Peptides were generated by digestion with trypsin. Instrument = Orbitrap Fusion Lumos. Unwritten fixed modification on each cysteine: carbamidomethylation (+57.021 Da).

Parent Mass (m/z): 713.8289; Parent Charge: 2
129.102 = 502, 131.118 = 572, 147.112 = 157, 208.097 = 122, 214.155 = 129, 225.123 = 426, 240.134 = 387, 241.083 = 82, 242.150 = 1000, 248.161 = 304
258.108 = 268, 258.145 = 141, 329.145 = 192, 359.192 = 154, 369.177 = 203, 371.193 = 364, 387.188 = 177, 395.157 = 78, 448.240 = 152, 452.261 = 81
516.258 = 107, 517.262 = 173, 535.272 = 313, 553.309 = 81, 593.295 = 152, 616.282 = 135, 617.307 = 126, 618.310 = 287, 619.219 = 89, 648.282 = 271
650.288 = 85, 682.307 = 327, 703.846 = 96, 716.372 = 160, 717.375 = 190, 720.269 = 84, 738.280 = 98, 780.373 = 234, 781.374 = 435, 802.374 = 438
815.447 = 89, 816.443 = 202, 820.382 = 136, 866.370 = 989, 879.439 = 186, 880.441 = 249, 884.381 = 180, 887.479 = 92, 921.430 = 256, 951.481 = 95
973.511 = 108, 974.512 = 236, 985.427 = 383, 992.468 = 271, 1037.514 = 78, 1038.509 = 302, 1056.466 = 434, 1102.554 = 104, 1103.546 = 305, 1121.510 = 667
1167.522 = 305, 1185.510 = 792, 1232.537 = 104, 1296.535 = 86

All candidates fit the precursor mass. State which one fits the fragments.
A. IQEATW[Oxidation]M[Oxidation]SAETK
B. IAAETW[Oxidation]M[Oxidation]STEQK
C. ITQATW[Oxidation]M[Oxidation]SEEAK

Answer: A

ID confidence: highly likely
Identified fragments:
147.112,y1
248.161,y2
448.240,y4
535.272,y5
682.307,y6
884.381,y7
985.427,y8
1056.466,y9
1185.510,y10
242.150,b2
371.193,b3
129.102,y1-H2O
359.192,y3-H2O
517.262,y5-H2O
618.310,y6-CH4SO
820.382,y7-CH4SO
866.370,y7-H2O
921.430,y8-CH4SO
992.468,y9-CH4SO
1121.510,y10-CH4SO
1296.535,y11-NH3
648.282,y11-H2O^2+
225.123,b2-NH3
214.155,a2
258.108,internal QE
329.145,internal QEA